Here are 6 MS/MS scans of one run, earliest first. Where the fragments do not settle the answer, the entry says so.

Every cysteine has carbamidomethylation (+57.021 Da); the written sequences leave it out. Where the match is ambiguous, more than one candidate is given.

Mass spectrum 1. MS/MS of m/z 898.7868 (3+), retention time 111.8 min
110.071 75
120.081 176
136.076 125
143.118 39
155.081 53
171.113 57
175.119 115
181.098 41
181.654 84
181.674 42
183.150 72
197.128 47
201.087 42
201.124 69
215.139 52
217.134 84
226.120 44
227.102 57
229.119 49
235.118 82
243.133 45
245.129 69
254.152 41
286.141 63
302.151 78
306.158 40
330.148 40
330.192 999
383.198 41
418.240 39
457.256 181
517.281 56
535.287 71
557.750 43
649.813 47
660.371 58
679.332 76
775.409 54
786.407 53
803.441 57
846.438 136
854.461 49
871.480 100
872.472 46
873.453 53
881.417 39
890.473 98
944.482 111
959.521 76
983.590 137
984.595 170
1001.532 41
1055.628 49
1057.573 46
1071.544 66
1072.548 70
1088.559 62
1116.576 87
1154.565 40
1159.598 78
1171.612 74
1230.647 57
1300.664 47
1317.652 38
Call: LRAEAFTTPELM(+15.99)SAAEIADELGVSR picked at isotope +1 (confidence 99%)
Species: Mycobacterium tuberculosis
Fragment annotation:
m/z 120.081: imm. F
m/z 846.438: y8
m/z 175.119: y1
m/z 890.473: b8
m/z 1116.576: b10
m/z 1159.598: y11
m/z 959.521: y9
m/z 1072.548: y10-NH3+i
m/z 245.129: y2-NH3
m/z 1071.544: y10-NH3
m/z 1088.559: y10
m/z 660.371: y6
m/z 1230.647: y12
m/z 775.409: y7
m/z 873.453: b8-NH3
m/z 1300.664: y13-NH3
m/z 872.472: b8-H2O
m/z 418.240: y4
m/z 1317.652: y13

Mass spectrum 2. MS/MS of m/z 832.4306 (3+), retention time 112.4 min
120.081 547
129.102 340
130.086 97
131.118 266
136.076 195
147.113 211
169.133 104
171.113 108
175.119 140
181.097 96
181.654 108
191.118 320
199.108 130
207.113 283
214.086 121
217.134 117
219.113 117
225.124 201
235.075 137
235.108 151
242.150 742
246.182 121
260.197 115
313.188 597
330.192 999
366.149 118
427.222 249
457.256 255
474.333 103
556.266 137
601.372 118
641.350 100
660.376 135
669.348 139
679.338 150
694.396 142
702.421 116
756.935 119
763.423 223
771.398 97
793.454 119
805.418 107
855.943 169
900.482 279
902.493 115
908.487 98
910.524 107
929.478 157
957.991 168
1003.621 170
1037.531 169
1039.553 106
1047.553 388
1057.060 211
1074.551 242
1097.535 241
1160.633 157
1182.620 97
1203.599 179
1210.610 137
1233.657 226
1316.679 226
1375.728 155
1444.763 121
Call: YFLNPDGSPKPAGTRLTNPAYSK picked at isotope +1 (confidence 55%)
Fragment annotation:
m/z 120.081: imm. F
m/z 129.102: y1-H2O
m/z 147.113: y1
m/z 136.076: imm. Y
m/z 1375.728: y13
m/z 679.338: y6
m/z 199.108: y3²⁺
m/z 130.086: y1-NH3

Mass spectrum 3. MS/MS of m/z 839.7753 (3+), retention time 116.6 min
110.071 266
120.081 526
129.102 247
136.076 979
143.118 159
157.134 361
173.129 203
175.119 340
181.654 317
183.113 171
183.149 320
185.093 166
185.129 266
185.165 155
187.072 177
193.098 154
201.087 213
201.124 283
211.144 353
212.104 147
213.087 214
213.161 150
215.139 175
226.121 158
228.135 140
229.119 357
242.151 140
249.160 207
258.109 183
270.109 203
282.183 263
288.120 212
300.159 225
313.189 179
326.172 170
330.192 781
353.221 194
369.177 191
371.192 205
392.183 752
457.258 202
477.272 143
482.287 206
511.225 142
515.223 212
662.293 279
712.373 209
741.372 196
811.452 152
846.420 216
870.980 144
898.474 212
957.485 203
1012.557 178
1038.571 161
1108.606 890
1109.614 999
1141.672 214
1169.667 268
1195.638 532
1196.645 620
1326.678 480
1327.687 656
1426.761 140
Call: IDYIVSLGETVMSPLSVTEHAVR picked at isotope +1 (confidence 90%)
Species: Mycobacterium tuberculosis
Fragment annotation:
m/z 1109.614: y10+i
m/z 136.076: imm. Y
m/z 1108.606: y10
m/z 392.183: b3
m/z 1327.687: y12+i
m/z 1196.645: y11+i
m/z 1195.638: y11
m/z 1326.678: y12
m/z 229.119: b2
m/z 175.119: y1
m/z 201.124: a2
m/z 110.071: imm. H
m/z 288.120: internal GET
m/z 898.474: y8
m/z 712.373: y6
m/z 482.287: y4
m/z 270.109: internal GET-H2O
m/z 811.452: y7

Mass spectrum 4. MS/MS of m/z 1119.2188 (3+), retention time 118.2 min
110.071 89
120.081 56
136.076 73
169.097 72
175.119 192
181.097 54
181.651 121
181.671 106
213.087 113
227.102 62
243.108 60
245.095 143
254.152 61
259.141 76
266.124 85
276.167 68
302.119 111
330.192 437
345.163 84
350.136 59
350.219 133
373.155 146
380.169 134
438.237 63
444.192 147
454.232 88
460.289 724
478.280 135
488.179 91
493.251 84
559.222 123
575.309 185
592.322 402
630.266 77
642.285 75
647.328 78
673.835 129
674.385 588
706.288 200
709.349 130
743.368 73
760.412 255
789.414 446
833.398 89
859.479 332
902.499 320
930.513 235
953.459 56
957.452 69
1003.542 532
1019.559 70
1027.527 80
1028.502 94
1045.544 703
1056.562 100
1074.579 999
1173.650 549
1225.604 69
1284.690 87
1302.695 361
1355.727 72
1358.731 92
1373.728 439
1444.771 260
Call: VLHQNPAVADPM(+15.99)GAAFDYAAEVATIDVDALVR (confidence 90%)
Precursor error: -6.2 ppm
Species: Mycobacterium tuberculosis
Fragment annotation:
m/z 1045.544: b10
m/z 592.322: b5
m/z 859.479: b8
m/z 760.412: b7
m/z 930.513: b9
m/z 175.119: y1
m/z 444.192: internal PM(+15.99)GAA
m/z 373.155: internal PM(+15.99)GA
m/z 478.280: b4
m/z 380.169: internal HQN
m/z 350.219: b3
m/z 709.349: b14²⁺
m/z 673.835: b13²⁺
m/z 302.119: internal PM(+15.99)G
m/z 1028.502: b20²⁺
m/z 110.071: imm. H
m/z 454.232: internal PAVAD
m/z 493.251: internal LHQN
m/z 1027.527: b10-H2O
m/z 136.076: imm. Y
m/z 957.452: b18²⁺
m/z 350.136: internal DYA
m/z 120.081: imm. F

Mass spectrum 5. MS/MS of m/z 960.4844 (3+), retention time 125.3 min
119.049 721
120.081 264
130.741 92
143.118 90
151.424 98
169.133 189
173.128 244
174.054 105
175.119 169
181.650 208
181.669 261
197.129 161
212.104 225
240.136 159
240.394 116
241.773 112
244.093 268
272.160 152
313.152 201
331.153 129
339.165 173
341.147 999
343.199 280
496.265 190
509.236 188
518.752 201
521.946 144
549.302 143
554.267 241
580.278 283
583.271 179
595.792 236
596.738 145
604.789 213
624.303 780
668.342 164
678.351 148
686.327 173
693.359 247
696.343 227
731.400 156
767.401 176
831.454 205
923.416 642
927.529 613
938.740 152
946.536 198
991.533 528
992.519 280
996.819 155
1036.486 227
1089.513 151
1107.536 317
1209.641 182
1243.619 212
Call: TGLAIDDIDTVEINEAFAPVVM(+15.99)AW(+31.99)LK (confidence 35%)
Fragment annotation:
m/z 927.529: y8-CH4SO
m/z 991.533: y8
m/z 343.199: b4
m/z 120.081: imm. F
m/z 696.343: y5
m/z 1243.619: b12
m/z 496.265: y8²⁺
m/z 1209.641: y10
m/z 686.327: b7
m/z 272.160: b3
m/z 549.302: y4

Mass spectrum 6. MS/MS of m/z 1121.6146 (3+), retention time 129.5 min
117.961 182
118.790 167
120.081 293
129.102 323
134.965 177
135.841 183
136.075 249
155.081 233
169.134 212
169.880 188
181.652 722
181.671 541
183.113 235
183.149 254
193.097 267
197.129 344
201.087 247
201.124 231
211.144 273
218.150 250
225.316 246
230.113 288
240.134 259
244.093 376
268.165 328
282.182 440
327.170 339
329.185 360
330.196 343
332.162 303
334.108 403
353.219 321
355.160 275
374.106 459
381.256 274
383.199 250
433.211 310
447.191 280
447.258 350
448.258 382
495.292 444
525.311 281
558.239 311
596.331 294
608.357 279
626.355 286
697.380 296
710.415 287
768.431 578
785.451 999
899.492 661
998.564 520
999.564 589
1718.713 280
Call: TATPLAAAAIAQLEAEGVDTVIGTVVNPAGLTQAK picked at isotope +1 (confidence 60%)
Fragment annotation:
m/z 785.451: y8
m/z 899.492: y9
m/z 999.564: y10+i
m/z 768.431: b9
m/z 998.564: y10
m/z 495.292: internal PLAAAA
m/z 282.182: internal PLA
m/z 329.185: y3-NH3
m/z 447.258: y4
m/z 129.102: y1-H2O
m/z 353.219: internal PLAA
m/z 697.380: b8
m/z 626.355: b7
m/z 218.150: y2
m/z 155.081: b2-H2O
m/z 201.124: y2-NH3

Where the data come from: The sample is from Mycobacterium tuberculosis H37Rv. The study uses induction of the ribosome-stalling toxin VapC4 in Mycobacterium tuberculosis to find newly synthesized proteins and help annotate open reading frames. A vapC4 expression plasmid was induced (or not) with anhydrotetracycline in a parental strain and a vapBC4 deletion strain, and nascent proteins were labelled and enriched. Proteins were subjected to digestion with trypsin. For these measurements the instrument was Orbitrap Eclipse.